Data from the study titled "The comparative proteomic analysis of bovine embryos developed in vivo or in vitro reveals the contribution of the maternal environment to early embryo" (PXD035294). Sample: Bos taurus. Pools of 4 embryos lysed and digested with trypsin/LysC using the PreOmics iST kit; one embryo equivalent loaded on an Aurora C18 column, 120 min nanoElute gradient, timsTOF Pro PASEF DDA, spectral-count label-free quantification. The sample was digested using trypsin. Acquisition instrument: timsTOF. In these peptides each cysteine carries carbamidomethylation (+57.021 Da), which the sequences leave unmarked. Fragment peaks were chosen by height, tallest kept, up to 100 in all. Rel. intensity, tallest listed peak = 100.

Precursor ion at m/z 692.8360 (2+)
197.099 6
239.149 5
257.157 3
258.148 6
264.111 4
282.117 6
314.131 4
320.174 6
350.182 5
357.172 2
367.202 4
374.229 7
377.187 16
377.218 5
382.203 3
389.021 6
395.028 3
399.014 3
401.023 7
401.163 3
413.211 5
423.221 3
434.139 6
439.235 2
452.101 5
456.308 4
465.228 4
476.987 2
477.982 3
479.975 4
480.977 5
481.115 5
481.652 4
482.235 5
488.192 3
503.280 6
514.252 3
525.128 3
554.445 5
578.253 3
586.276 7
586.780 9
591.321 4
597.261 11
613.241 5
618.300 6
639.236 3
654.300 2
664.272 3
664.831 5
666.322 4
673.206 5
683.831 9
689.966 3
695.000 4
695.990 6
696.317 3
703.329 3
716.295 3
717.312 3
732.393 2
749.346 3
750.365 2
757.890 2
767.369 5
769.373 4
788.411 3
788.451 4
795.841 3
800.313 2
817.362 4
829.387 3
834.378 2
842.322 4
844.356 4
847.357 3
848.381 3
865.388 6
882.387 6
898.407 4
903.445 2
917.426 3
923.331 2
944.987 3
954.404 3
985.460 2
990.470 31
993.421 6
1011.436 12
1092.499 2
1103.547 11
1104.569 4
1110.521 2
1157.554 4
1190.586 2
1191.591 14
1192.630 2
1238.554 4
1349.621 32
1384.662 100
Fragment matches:
y2-18 257.157
y2-17 258.148
b3-18 264.111
b3 282.117
b4-18 377.187
internal DGLD 401.163
b5 482.235
y4 503.280
b6 597.261
y5 618.300
precursor-18^2 683.831
b8-18 749.346
b8 767.369
y7 788.411
b9 882.387
y8 903.445
y9 990.470
b10-18 993.421
b10 1011.436
b11-18 1092.499
y10 1103.547
b11 1110.521
y11 1190.586
b12 1238.554
precursor 1384.662
Candidate: GHSLSDGLDEVQK (0.99)
Mods: none | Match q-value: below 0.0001 | Protein: Metaxin-2 (MTX2, F6RBN9) | Position in protein: 97-109 | Organism: Bos taurus | Stretches of unproven order: G1-H2, G7-L8